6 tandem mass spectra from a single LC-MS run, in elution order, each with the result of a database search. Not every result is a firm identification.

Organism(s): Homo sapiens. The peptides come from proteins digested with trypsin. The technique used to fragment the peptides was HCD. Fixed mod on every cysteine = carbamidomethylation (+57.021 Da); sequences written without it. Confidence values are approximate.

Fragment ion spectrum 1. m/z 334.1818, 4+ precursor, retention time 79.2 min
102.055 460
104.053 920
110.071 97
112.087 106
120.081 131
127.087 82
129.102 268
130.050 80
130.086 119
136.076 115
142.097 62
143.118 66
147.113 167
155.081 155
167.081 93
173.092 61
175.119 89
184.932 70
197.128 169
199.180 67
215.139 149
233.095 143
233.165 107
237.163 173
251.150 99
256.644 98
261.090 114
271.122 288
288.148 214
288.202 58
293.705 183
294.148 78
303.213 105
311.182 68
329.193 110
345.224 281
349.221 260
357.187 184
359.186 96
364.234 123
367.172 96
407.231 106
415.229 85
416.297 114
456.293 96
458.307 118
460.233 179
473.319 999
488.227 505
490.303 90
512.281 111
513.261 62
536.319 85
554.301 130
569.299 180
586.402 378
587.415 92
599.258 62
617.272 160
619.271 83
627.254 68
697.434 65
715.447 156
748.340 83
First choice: MRAEMELGLRK
Match confidence: firm, 99%
Ion assignments: 102.055 [imm. E]; 104.053 [imm. M]; 112.087 [imm. R-NH3]; 129.102 [y1-H2O+]; 130.086 [y1-NH3+]; 147.113 [y1+]; 233.095 [internal EM-CO]; 237.163 [y4++]; 261.090 [internal EM]; 271.122 [b2-NH3+]; 288.148 [b2+]; 293.705 [y5++]; 303.213 [y2+]; 349.221 [y6-H2O++]; 357.187 [internal RAE]; 359.186 [b3+]; 415.229 [y7-NH3++]; 416.297 [y3+]; 456.293 [y4-NH3+]; 460.233 [a4+]; 473.319 [y4+]; 488.227 [b4+]; 586.402 [y5+]; 619.271 [b5+]; 697.434 [y6-H2O+]; 715.447 [y6+]

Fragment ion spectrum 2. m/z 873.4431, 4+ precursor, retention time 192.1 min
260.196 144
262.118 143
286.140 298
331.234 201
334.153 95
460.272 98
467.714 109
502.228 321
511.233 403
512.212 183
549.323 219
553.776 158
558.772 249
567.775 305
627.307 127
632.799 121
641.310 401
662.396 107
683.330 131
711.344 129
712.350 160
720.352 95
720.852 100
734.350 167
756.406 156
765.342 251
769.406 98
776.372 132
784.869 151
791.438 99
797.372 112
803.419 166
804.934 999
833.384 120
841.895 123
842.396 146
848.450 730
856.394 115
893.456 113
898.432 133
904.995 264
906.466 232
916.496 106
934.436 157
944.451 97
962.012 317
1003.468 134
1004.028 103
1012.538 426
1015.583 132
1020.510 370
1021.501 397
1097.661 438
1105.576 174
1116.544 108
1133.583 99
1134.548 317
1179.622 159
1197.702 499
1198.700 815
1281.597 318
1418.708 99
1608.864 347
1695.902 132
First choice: FNGGGHINHSIFWTNLSPNGGGEPKGELLEAIK
Match confidence: firm, 99%
Ion assignments: 260.196 [y2+]; 262.118 [b2+]; 331.234 [y3+]; 334.153 [internal FW]; 460.272 [y4+]; 467.714 [b9++]; 502.228 [b10-H2O++]; 511.233 [b10++]; 512.212 [internal PNGGGE]; 549.323 [y10++]; 558.772 [b11-H2O++]; 567.775 [b11++]; 632.799 [b12-NH3++]; 641.310 [b12++]; 683.330 [b7+]; 734.350 [b13++]; 756.406 [y15++]; 776.372 [b14-NH3++]; 784.869 [b14++]; 797.372 [b8+]; 804.934 [y16++]; 833.384 [b15-NH3++]; 841.895 [b15++]; 842.396 [b15++ iso1]; 848.450 [y17++]; 898.432 [b16++]; 904.995 [y18++]; 934.436 [b9+]; 962.012 [y19++]; 1003.468 [b10-H2O+]; 1004.028 [y20-NH3++]; 1012.538 [y20++]; 1097.661 [y10+]; 1105.576 [y21++]; 1116.544 [b11-H2O+]; 1134.548 [b11+]; 1281.597 [b12+]; 1608.864 [y16+]; 1695.902 [y17+]

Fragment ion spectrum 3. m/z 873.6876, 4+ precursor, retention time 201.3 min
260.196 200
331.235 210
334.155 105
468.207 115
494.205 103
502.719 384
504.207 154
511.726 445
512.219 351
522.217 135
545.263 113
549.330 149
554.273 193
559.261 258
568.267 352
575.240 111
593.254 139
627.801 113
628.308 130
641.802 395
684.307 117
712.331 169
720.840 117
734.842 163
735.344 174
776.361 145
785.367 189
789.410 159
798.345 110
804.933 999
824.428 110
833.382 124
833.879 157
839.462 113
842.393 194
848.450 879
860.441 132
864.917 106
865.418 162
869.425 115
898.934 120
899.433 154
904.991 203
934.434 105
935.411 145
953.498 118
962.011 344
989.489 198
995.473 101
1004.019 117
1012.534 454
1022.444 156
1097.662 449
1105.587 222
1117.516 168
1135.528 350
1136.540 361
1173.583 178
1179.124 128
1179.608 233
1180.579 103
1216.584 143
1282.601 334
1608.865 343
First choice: FN[Deamidated]GGGHINHSIFWTNLSPNGGGEPKGELLEAIK
Match confidence: good, 85%
Ion assignments: 260.196 [y2+]; 331.235 [y3+]; 334.155 [internal FW]; 468.207 [b9++]; 502.719 [b10-H2O++]; 511.726 [b10++]; 549.330 [y10++]; 559.261 [b11-H2O++]; 568.267 [b11++]; 641.802 [b12++]; 684.307 [b7+]; 734.842 [b13++]; 735.344 [b13++ iso1]; 776.361 [b14-H2O++]; 785.367 [b14++]; 798.345 [b8+]; 804.933 [y16++]; 833.382 [b15-H2O++]; 833.879 [b15-NH3++]; 842.393 [b15++]; 848.450 [y17++]; 869.425 [p-NH3++++]; 898.934 [b16++]; 899.433 [b16++ iso1]; 904.991 [y18++]; 935.411 [b9+]; 953.498 [y19-NH3++]; 962.011 [y19++]; 1004.019 [y20-NH3++]; 1012.534 [y20++]; 1022.444 [b10+]; 1097.662 [y10+]; 1105.587 [y21++]; 1117.516 [b11-H2O+]; 1135.528 [b11+]; 1136.540 [b11+ iso1]; 1179.124 [y22++]; 1282.601 [b12+]; 1608.865 [y16+]

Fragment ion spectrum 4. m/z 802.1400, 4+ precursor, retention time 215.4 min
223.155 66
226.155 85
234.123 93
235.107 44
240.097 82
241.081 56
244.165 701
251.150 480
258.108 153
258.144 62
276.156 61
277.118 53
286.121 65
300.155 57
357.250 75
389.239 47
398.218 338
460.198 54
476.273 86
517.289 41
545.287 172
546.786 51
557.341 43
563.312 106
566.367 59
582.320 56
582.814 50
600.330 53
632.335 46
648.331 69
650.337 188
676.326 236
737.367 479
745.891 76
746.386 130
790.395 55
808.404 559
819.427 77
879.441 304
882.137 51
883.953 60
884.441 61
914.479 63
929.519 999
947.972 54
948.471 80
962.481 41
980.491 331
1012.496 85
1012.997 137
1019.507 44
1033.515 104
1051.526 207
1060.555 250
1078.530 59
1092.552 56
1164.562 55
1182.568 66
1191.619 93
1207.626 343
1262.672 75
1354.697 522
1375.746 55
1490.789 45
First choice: [Acetyl]-DIKEKLCYVALDFEQEMATAASSSSLEK
Match confidence: firm, 99%
Ion assignments: 258.144 [y2-H2O+]; 276.156 [y2+]; 300.155 [internal ALD]; 389.239 [y3+]; 476.273 [y4+]; 545.287 [y5-H2O+]; 563.312 [y5+]; 632.335 [y6-H2O+]; 650.337 [y6+]; 737.367 [y7+]; 745.891 [b12++]; 790.395 [y8-H2O+]; 808.404 [y8+]; 819.427 [b13++]; 879.441 [y9+]; 883.953 [b14++]; 947.972 [b15++]; 948.471 [b15++ iso1]; 962.481 [y10-H2O+]; 980.491 [y10+]; 1012.496 [b16++]; 1012.997 [b16++ iso1]; 1033.515 [y11-H2O+]; 1051.526 [y11+]; 1092.552 [b8+]; 1164.562 [y12-H2O+]; 1182.568 [y12+]; 1191.619 [b9+]; 1375.746 [b11+]
Probably mixed in: LHFFMPGFAPLTAR (2+, m/z 802.92): 251.150 [b2+]; 398.218 [b3+]; 557.341 [y5+]; 676.326 [b5+]; 929.519 [y9+]; 1207.626 [y11+]; 1354.697 [y12+]

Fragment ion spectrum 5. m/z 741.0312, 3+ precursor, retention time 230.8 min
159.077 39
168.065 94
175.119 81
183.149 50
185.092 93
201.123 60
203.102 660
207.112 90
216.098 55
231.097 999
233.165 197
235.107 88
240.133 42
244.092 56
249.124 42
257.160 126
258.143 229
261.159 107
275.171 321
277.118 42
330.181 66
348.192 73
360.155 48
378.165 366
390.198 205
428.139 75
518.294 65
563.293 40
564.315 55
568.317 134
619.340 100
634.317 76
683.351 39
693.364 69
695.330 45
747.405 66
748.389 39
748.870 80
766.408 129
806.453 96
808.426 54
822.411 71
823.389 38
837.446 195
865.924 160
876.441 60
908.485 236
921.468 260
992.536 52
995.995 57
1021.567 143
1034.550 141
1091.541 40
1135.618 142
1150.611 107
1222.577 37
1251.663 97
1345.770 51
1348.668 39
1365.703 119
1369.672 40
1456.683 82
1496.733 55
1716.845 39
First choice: TEFLSFMNTELAAFTKN[Deamidated]QK
Match confidence: firm, 99%
Ion assignments: 201.123 [internal LS]; 203.102 [a2+]; 207.112 [internal SF-CO]; 216.098 [internal NT]; 231.097 [b2+]; 233.165 [internal FL-CO]; 235.107 [internal SF]; 244.092 [internal N[Deamidated]Q]; 249.124 [internal FT]; 257.160 [y2-H2O+]; 258.143 [y2-NH3+]; 261.159 [internal FL]; 275.171 [y2+]; 277.118 [internal EF]; 330.181 [internal FLS-H2O]; 348.192 [internal FLS]; 360.155 [b3-H2O+]; 378.165 [b3+]; 390.198 [y3+]; 518.294 [y4+]; 619.340 [y5+]; 683.351 [y12++]; 748.389 [y6-H2O+]; 748.870 [y13++]; 766.408 [y6+]; 822.411 [y14++]; 837.446 [y7+]; 865.924 [y15++]; 908.485 [y8+]; 995.995 [y17++]; 1021.567 [y9+]; 1150.611 [y10+]; 1251.663 [y11+]; 1348.668 [y12-NH3+]; 1365.703 [y12+]; 1496.733 [y13+]

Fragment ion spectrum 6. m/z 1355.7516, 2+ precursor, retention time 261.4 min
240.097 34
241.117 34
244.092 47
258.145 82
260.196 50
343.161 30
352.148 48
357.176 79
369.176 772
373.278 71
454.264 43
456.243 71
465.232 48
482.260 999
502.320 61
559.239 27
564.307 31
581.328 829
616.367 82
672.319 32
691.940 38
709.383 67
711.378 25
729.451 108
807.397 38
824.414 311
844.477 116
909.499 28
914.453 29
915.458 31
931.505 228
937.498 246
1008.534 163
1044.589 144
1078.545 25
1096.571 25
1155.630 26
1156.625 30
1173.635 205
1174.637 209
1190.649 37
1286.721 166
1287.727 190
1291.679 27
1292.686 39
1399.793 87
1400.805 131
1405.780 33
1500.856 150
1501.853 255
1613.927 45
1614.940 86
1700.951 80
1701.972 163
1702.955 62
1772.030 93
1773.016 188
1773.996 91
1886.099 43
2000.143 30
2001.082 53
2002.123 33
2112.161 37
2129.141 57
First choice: IQQLVQ[Deamidated]DIASLTLLEISDLNELLK
Match confidence: fair, 80%
Competing matches: IQ[Deamidated]QLVQDIASLTLLEISDLNELLK - speculative, 10%
The site of the modification is ambiguous.
Ion assignments (best match): 260.196 [y2+]; 343.161 [internal DLN]; 357.176 [internal LNE]; 373.278 [y3+]; 502.320 [y4+]; 616.367 [y5+]; 729.451 [y6+]; 844.477 [y7+]; 931.505 [y8+]; 1044.589 [y9+]; 1155.630 [y10-H2O+]; 1156.625 [y10-NH3+]; 1173.635 [y10+]; 1174.637 [y10+ iso1]; 1286.721 [y11+]; 1287.727 [y11+ iso1]; 1399.793 [y12+]; 1400.805 [y12+ iso1]; 1500.856 [y13+]; 1501.853 [y13+ iso1]; 1613.927 [y14+]; 1614.940 [y14+ iso1]; 1700.951 [y15+]; 1772.030 [y16+]; 2000.143 [y18+]; 2112.161 [y19-NH3+]; 2129.141 [y19+]